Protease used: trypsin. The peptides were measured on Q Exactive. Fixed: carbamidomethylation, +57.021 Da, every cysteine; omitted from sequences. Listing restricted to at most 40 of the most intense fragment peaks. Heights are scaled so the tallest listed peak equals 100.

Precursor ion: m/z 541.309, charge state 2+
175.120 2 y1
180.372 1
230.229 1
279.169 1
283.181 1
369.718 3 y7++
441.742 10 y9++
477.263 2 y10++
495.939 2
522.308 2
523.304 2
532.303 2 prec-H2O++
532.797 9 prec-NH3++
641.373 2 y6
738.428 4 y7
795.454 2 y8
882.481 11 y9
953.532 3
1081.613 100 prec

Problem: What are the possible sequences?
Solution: KASGPPKGPSR 0.99

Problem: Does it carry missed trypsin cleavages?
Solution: Cleavage did not occur after K1 and K7; the total is 2.

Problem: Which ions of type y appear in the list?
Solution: y1, y6, y7, y8, y9 and y10.